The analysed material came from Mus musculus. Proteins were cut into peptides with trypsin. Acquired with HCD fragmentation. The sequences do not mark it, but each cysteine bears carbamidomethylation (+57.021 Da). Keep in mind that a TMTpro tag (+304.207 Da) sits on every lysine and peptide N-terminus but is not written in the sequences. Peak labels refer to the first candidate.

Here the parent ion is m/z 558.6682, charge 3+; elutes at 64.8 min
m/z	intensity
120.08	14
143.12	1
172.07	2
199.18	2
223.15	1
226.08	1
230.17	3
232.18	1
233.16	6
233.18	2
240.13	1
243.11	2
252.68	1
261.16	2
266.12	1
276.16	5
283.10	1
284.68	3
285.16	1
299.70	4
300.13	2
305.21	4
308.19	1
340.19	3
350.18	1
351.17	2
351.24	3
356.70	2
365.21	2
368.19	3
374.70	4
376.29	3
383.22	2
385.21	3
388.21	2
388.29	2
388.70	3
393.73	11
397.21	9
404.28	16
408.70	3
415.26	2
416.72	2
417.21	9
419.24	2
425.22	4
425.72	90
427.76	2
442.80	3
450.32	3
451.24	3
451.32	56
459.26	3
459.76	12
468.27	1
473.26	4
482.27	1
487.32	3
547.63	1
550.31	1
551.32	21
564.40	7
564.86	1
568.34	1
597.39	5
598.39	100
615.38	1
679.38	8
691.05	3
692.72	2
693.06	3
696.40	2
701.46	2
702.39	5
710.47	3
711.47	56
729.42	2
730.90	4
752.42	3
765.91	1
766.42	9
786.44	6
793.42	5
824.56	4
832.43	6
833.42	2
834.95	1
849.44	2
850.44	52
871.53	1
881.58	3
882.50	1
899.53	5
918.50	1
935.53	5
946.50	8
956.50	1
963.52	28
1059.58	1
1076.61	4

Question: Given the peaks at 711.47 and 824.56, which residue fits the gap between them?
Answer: They sit 113.09 apart, and that matches leucine or isoleucine (L/I) (residue mass 113.08).

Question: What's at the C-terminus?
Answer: K, lysine.

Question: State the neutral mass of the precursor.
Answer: It is 1672.983 Da, since (m/z − 1.00728) × 3 gives that value.

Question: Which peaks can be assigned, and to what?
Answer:
  120.08 imm. F
  172.07 internal NG
  233.16 internal LF-CO
  243.11 internal QN
  261.16 internal LF
  285.16 internal NGL
  299.70 y2²⁺
  300.13 internal QNG
  305.21 tag ion
  376.29 a1
  404.28 b1
  451.32 y1
  487.32 b2-CH4SO
  551.32 b2
  598.39 y2
  615.38 b3-CH4SO
  679.38 b3
  711.47 y3
  729.42 b4-CH4SO
  786.44 b5-CH4SO
  793.42 b4
  824.56 y4
  832.43 b5-H2O
  833.42 b5-NH3
  850.44 b5
  881.58 y5
  899.53 b6-CH4SO
  935.53 a6
  946.50 b6-NH3
  963.52 b6
  1059.58 b7-NH3
  1076.61 b7

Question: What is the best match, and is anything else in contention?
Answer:
- VM[Oxidation]QNGLLFK, 0.99

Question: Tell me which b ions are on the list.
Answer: b1, b2, b3, b4, b5, b6 and b7.

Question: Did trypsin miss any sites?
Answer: Missed sites: 0.

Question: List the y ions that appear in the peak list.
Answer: y1, y2, y3, y4 and y5.

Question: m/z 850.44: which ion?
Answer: At m/z 850.44 the ion is b5, which denotes the first 5 residues (VMQNG), charge 1+.